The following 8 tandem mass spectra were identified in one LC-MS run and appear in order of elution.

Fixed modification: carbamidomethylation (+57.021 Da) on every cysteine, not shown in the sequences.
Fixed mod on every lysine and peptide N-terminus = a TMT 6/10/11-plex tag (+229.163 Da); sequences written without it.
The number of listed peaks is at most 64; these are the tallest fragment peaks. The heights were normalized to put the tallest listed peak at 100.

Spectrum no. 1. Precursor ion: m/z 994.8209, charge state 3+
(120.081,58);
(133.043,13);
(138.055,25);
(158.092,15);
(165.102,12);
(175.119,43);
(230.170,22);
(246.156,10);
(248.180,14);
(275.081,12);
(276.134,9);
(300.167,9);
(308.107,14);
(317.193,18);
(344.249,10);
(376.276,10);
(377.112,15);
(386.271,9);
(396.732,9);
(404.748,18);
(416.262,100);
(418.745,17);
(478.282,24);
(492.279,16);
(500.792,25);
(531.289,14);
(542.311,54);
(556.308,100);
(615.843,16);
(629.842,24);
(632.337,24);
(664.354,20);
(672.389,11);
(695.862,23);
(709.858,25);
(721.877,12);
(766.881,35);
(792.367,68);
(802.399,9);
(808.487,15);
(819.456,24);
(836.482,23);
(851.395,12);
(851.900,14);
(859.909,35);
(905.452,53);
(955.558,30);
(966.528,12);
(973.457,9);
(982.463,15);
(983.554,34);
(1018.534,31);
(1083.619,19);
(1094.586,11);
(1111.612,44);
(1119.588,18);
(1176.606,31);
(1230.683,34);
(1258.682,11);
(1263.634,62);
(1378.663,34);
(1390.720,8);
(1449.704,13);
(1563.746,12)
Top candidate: RTTTFFQFCNADSGTLLCTDVAAR via the M+1 peak
Estimated probability: 0.99
Molecular formula: C125[13C]4H202N35[15N]O41S2
Calculated monoisotopic mass: 2980.4374 Da
Organism: Homo sapiens
Marked peaks: 120.081 -> imm F | 133.043 -> imm C(cam) | 158.092 -> y1-NH3 | 175.119 -> y1 | 230.170 -> cleaved tag | 246.156 -> y2 | 275.081 -> internal CN | 276.134 -> internal FQ | 300.167 -> y3-NH3 | 308.107 -> internal FC | 317.193 -> y3 | 377.112 -> internal CTD | 386.271 -> b1 | 416.262 -> y4 | 418.745 -> b5^2 | 492.279 -> b6^2 | 531.289 -> y5 | 556.308 -> b7^2 | 629.842 -> b8^2 | 632.337 -> y6 | 672.389 -> b4-NH3 | 709.858 -> b9^2 | 766.881 -> b10^2 | 792.367 -> y7 | 802.399 -> b11^2 | 808.487 -> a5 | 819.456 -> b5-NH3 | 836.482 -> b5 | 851.395 -> b12-NH3^2 | 851.900 -> b12-NH3^2 13C | 859.909 -> b12^2 | 905.452 -> y8 | 955.558 -> a6 | 966.528 -> b6-NH3 | 973.457 -> b15-H2O^2 | 982.463 -> b15^2 | 983.554 -> b6 | 1018.534 -> y9 | 1083.619 -> a7 | 1094.586 -> b7-NH3 | 1111.612 -> b7 | 1119.588 -> y10 | 1176.606 -> y11 | 1230.683 -> a8 | 1258.682 -> b8 | 1263.634 -> y12 | 1378.663 -> y13 | 1449.704 -> y14 | 1563.746 -> y15

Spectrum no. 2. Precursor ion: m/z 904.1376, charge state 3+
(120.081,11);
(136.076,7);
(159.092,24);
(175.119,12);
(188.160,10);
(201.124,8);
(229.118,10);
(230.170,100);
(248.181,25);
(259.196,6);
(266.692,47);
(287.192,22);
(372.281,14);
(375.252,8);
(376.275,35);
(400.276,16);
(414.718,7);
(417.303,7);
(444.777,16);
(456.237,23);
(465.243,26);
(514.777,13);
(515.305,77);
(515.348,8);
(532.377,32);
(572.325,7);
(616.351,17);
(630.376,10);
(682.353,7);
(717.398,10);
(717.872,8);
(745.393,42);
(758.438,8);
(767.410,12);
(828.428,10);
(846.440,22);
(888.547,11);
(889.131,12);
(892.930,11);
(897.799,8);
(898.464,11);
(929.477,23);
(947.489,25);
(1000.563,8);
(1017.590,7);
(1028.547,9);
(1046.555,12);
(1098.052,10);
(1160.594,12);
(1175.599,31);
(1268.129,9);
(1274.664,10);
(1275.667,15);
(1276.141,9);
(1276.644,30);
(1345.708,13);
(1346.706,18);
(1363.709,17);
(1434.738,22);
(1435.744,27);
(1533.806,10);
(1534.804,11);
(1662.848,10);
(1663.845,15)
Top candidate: GLDTETTVEVAWCELQDRK via the M+2 peak
Estimated probability: 0.99
Molecular formula: C111[13C]8H192N28[15N]2O39S
Calculated monoisotopic mass: 2707.3893 Da
Organism: Homo sapiens
Marked peaks: 159.092 -> imm W | 201.124 -> internal TV | 229.118 -> internal LD | 230.170 -> cleaved tag | 259.196 -> a1 | 266.692 -> y2^2 | 287.192 -> b1 | 372.281 -> a2 | 376.275 -> y1 | 400.276 -> b2 | 444.777 -> y5^2 | 515.305 -> b3 | 515.348 -> y2-NH3 | 532.377 -> y2 | 616.351 -> b4 | 630.376 -> y3-NH3 | 682.353 -> y8^2 | 717.398 -> a5 | 717.872 -> y9^2 | 745.393 -> b5 | 758.438 -> y4-NH3 | 767.410 -> y10^2 | 828.428 -> b6-H2O | 846.440 -> b6 | 888.547 -> y5 | 897.799 -> parent-NH3^3 | 929.477 -> b7-H2O | 947.489 -> b7 | 1000.563 -> y6-NH3 | 1017.590 -> y6 | 1028.547 -> b8-H2O | 1046.555 -> b8 | 1160.594 -> y7-NH3 | 1175.599 -> b9 | 1274.664 -> b10 | 1275.667 -> b10 13C | 1345.708 -> b11 | 1346.706 -> b11 13C | 1363.709 -> y8 | 1434.738 -> y9 | 1435.744 -> y9 13C | 1533.806 -> y10 | 1534.804 -> y10 13C | 1662.848 -> y11 | 1663.845 -> y11 13C

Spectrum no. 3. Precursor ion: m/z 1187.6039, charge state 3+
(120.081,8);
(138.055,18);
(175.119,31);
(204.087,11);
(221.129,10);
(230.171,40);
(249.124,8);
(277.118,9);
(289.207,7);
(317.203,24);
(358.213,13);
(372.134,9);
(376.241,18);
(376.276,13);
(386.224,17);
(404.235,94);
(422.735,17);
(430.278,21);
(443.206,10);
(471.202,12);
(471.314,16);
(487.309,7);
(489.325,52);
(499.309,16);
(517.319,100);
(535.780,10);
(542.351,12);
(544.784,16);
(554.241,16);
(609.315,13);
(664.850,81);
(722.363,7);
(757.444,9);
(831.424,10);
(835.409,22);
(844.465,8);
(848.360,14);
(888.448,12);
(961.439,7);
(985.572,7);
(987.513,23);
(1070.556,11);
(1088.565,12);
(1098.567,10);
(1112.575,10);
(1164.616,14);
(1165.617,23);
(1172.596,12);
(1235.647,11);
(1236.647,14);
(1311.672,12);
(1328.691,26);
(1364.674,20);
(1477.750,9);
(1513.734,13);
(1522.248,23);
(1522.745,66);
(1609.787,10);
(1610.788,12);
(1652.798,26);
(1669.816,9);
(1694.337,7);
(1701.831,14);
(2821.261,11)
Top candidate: SSIPGCGVTFEIVSNIPEDAQGVEEREALAR via the M+1 peak
Estimated probability: 0.99
Molecular formula: C149[13C]4H248N41[15N]O53S
Calculated monoisotopic mass: 3558.7827 Da
Organism: Homo sapiens
Marked peaks: 120.081 -> imm F | 175.119 -> y1 | 221.129 -> internal TF-CO | 230.171 -> cleaved tag | 249.124 -> internal TF | 277.118 -> internal FE | 289.207 -> a1 | 317.203 -> b1 | 358.213 -> y6^2 | 372.134 -> internal PGCG | 376.241 -> a2 | 386.224 -> b2-H2O | 404.235 -> b2 | 422.735 -> y7^2 | 430.278 -> y4 | 471.202 -> internal PGCGV | 489.325 -> a3 | 499.309 -> b3-H2O | 517.319 -> b3 | 664.850 -> y12^2 | 722.363 -> y13^2 | 831.424 -> b6 | 835.409 -> y15^2 | 844.465 -> y7 | 888.448 -> b7 | 987.513 -> b8 | 1070.556 -> b9-H2O | 1088.565 -> b9 | 1098.567 -> y20^2 | 1112.575 -> y10-NH3 | 1311.672 -> y12-NH3 | 1328.691 -> y12 | 1364.674 -> b11 | 1477.750 -> b12 | 1513.734 -> y28-NH3^2 | 1522.248 -> y28^2 | 1522.745 -> y28^2 13C | 1652.798 -> y15-NH3 | 1669.816 -> y15

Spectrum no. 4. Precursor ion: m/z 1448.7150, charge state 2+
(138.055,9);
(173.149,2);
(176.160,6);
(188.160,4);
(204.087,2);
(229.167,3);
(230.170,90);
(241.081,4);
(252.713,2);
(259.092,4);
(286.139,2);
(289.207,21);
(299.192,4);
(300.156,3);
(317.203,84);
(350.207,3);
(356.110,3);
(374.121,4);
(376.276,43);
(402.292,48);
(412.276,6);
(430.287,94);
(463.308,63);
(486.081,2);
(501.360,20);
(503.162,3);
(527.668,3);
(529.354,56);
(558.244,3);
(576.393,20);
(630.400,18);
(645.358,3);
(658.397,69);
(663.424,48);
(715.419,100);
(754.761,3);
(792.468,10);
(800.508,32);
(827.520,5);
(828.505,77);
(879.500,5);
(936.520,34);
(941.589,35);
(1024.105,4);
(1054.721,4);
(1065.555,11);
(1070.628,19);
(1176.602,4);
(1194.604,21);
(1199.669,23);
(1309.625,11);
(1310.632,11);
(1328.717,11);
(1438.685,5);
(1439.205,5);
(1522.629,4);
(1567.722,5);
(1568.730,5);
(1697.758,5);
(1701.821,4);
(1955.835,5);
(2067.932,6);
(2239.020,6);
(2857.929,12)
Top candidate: SIVEGIIEEEEEDEEGSESISK via the M+1 peak
Estimated probability: 0.99
Molecular formula: C116[13C]8H201N25[15N]2O51
Calculated monoisotopic mass: 2894.4174 Da
Organism: Homo sapiens
Marked peaks: 230.170 -> cleaved tag | 241.081 -> internal EE-H2O | 259.092 -> internal EE | 286.139 -> internal VEG | 289.207 -> a1 | 300.156 -> internal EGI | 317.203 -> b1 | 356.110 -> internal EED-H2O | 374.121 -> internal EED | 376.276 -> y1 | 402.292 -> a2 | 412.276 -> b2-H2O | 430.287 -> b2 | 463.308 -> y2 | 501.360 -> a3 | 503.162 -> internal EEED | 529.354 -> b3 | 576.393 -> y3 | 630.400 -> a4 | 658.397 -> b4 | 663.424 -> y4 | 715.419 -> b5 | 792.468 -> y5 | 800.508 -> a6 | 828.505 -> b6 | 879.500 -> y6 | 936.520 -> y7 | 941.589 -> b7 | 1065.555 -> y8 | 1070.628 -> b8 | 1176.602 -> y9-H2O | 1194.604 -> y9 | 1199.669 -> b9 | 1309.625 -> y10 | 1310.632 -> y10 13C | 1328.717 -> b10 | 1438.685 -> y11 | 1439.205 -> parent-H2O^2 | 1567.722 -> y12 | 1568.730 -> y12 13C | 1701.821 -> b13 | 2067.932 -> y16

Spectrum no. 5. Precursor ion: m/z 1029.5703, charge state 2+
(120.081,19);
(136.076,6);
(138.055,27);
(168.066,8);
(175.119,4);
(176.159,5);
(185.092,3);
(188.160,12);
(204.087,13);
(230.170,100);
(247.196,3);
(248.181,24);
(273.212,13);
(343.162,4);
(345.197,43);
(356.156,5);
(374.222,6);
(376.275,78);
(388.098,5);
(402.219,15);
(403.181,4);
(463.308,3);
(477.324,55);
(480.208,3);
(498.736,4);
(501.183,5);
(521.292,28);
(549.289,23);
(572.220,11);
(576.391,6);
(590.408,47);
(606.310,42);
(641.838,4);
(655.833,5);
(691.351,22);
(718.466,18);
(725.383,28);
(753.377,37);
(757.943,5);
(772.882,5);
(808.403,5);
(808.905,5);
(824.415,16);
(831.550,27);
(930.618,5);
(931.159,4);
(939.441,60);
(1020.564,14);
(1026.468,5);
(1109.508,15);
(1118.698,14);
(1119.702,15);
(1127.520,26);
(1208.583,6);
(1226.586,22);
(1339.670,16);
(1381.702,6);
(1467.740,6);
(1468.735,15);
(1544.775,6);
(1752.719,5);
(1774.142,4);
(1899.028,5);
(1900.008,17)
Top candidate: DGFGFADSTVLQLTK via the M+1 peak
Estimated probability: 0.99
Molecular formula: C88[13C]8H151N19[15N]2O28
Calculated monoisotopic mass: 2056.1247 Da
Organism: Homo sapiens
Marked peaks: 120.081 -> imm F | 230.170 -> cleaved tag | 345.197 -> b1 | 374.222 -> a2 | 376.275 -> y1 | 402.219 -> b2 | 403.181 -> internal DSTV | 477.324 -> y2 | 521.292 -> a3 | 549.289 -> b3 | 590.408 -> y3 | 606.310 -> b4 | 718.466 -> y4 | 725.383 -> a5 | 753.377 -> b5 | 824.415 -> b6 | 831.550 -> y5 | 930.618 -> y6 | 939.441 -> b7 | 1020.564 -> parent-NH3^2 | 1026.468 -> b8 | 1109.508 -> b9-H2O | 1118.698 -> y8 | 1119.702 -> y8 13C | 1127.520 -> b9 | 1208.583 -> b10-H2O | 1226.586 -> b10 | 1339.670 -> b11 | 1467.740 -> b12 | 1468.735 -> b12 13C

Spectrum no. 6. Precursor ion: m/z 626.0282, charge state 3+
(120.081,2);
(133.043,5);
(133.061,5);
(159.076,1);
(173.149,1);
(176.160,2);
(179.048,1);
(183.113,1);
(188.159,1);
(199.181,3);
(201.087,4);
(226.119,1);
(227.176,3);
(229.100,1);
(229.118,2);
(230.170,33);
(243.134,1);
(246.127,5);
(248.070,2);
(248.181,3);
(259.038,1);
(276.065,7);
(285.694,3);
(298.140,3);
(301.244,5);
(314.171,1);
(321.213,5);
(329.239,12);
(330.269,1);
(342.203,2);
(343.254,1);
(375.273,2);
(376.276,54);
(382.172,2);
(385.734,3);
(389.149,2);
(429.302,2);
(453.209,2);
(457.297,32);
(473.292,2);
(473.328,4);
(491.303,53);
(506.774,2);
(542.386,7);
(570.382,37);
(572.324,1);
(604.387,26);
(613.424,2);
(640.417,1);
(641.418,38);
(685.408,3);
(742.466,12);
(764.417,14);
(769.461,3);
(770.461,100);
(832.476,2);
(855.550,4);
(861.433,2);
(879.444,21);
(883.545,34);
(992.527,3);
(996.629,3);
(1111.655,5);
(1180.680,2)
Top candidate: VQLAELIDCLDK via the M+1 peak
Estimated probability: 0.99
Molecular formula: C77[13C]8H145N17[15N]2O25S
Calculated monoisotopic mass: 1874.0589 Da
Organism: Homo sapiens
Marked peaks: 133.043 -> imm C(cam) | 199.181 -> internal LI-CO | 201.087 -> internal AE | 227.176 -> internal LI | 229.118 -> internal ID | 230.170 -> cleaved tag | 243.134 -> internal EL | 248.070 -> internal DC-CO | 276.065 -> internal DC | 301.244 -> a1 | 314.171 -> internal LAE | 329.239 -> b1 | 342.203 -> internal LID | 376.276 -> y1 | 389.149 -> internal IDC | 429.302 -> a2 | 457.297 -> b2 | 473.292 -> y2-H2O | 491.303 -> y2 | 542.386 -> a3 | 570.382 -> b3 | 604.387 -> y3 | 613.424 -> a4 | 641.418 -> b4 | 742.466 -> a5 | 764.417 -> y4 | 770.461 -> b5 | 855.550 -> a6 | 861.433 -> y5-H2O | 879.444 -> y5 | 883.545 -> b6 | 992.527 -> y6 | 996.629 -> b7 | 1111.655 -> b8

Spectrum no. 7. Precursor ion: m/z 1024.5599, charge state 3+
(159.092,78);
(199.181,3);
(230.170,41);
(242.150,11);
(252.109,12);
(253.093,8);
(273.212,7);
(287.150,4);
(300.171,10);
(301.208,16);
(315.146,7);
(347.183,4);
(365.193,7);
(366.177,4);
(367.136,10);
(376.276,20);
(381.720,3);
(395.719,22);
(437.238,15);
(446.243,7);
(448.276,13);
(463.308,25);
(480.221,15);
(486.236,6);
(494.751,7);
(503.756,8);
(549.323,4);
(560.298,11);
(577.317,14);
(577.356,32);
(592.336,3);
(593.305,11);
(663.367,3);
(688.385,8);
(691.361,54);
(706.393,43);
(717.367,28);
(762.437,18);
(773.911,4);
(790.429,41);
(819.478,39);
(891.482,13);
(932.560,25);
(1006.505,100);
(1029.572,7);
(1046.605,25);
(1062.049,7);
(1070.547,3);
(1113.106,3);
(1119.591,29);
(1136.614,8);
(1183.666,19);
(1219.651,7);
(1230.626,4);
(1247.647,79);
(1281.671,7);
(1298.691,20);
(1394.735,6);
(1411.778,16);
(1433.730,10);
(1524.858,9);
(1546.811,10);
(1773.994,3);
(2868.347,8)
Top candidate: AFENVTDLQWLILDHNLLENSK via the M+1 peak
Estimated probability: 0.99
Molecular formula: C134[13C]8H222N32[15N]2O41
Calculated monoisotopic mass: 3069.6541 Da
Organism: Homo sapiens
Marked peaks: 159.092 -> imm W | 230.170 -> cleaved tag | 242.150 -> internal LQ | 252.109 -> internal HN | 253.093 -> internal DH | 273.212 -> a1 | 287.150 -> internal QW-CO | 300.171 -> internal WL | 301.208 -> b1 | 315.146 -> internal QW | 365.193 -> internal HNL | 366.177 -> internal LDH | 367.136 -> internal DHN | 376.276 -> y1 | 448.276 -> b2 | 463.308 -> y2 | 480.221 -> internal LDHN | 549.323 -> a3 | 577.317 -> b3 | 577.356 -> y3 | 592.336 -> y8^2 | 663.367 -> a4 | 688.385 -> y4-H2O | 691.361 -> b4 | 706.393 -> y4 | 762.437 -> a5 | 790.429 -> b5 | 819.478 -> y5 | 891.482 -> b6 | 932.560 -> y6 | 1006.505 -> b7 | 1029.572 -> y7-NH3 | 1046.605 -> y7 | 1119.591 -> b8 | 1183.666 -> y8 | 1219.651 -> a9 | 1230.626 -> b9-NH3 | 1247.647 -> b9 | 1281.671 -> y9-NH3 | 1298.691 -> y9 | 1411.778 -> y10 | 1433.730 -> b10 | 1524.858 -> y11 | 1546.811 -> b11

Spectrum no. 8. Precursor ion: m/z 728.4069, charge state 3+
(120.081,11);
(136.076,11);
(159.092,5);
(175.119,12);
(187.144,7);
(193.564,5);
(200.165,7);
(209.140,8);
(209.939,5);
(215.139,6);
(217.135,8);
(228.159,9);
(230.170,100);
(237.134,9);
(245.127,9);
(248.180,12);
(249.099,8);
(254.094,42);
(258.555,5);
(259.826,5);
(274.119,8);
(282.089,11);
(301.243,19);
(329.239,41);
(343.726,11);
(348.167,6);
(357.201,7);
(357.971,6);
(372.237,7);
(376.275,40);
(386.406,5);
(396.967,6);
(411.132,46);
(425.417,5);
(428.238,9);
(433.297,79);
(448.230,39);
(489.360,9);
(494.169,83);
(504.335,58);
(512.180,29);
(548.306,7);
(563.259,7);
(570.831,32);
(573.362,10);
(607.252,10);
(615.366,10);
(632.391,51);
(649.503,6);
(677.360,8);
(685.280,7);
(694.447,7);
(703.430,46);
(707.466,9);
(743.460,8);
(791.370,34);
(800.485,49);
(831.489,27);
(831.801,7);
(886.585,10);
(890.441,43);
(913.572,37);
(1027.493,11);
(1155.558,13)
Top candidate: VPFLGGLIQHVVEDSWR via the M+2 peak
Estimated probability: 0.99
Molecular formula: C99[13C]4H158N25[15N]O26
Calculated monoisotopic mass: 2180.1945 Da
Organism: Homo sapiens
Marked peaks: 120.081 -> imm F | 159.092 -> imm W | 175.119 -> y1 | 230.170 -> cleaved tag | 301.243 -> a1 | 329.239 -> b1 | 448.230 -> y3 | 563.259 -> y4 | 573.362 -> b3 | 743.460 -> b5 | 791.370 -> y6 | 800.485 -> b6 | 890.441 -> y7 | 913.572 -> b7 | 1027.493 -> y8 | 1155.558 -> y9

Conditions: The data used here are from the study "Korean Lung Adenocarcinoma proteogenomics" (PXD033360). The sample material stems from Homo sapiens. Recorded for this sample: material: lung tissue; clinical group: never-smoker lung adenocarcinoma without EGFR or ALK alteration; extract: tryptic peptides, high-pH reversed-phase fraction, global proteome; fraction: 5. Proteins were cut into peptides with trypsin. Instrument: Q Exactive (fragmentation by HCD).